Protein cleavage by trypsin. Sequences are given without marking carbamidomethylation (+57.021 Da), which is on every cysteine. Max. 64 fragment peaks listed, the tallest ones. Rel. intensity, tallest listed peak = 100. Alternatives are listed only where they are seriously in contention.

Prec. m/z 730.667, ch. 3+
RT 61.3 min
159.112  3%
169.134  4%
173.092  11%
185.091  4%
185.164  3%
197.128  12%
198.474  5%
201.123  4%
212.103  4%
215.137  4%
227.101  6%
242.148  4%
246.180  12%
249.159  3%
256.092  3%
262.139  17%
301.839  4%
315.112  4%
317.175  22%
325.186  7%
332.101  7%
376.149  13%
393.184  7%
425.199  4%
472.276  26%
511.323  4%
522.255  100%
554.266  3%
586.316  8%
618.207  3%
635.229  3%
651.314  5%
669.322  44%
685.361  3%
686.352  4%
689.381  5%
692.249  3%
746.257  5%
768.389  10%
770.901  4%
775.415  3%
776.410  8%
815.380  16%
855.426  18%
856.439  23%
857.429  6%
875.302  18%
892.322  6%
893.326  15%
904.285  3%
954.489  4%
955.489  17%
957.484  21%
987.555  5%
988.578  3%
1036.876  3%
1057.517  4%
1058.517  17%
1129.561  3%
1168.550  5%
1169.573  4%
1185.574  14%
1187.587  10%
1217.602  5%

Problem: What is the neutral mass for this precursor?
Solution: Take the m/z, subtract 1.00728, multiply what remains by 3, and you get 2188.979 Da.

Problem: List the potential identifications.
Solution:
1) ATCGNMGAEIGATTSVFPYDK, 0.99

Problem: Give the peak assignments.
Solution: 522.255 [y4+], 669.322 [y5+], 875.302 [b9-NH3+], 855.426 [y7+], 262.139 [y2+], 1185.574 [y11+], 376.149 [PYD internal], 173.092 [b2+], 768.389 [y6+], 332.101 [CGN internal], 892.322 [b9+], 651.314 [y5-H2O+], 746.257 [b8-NH3+], 1168.550 [y11-NH3+], 315.112 [b3-H2O+], 242.148 [IGA internal], 425.199 [y3+], 1057.517 [y9+], 635.229 [b6+], 692.249 [b7+]

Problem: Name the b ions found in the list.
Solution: b2, b6, b7 and b9.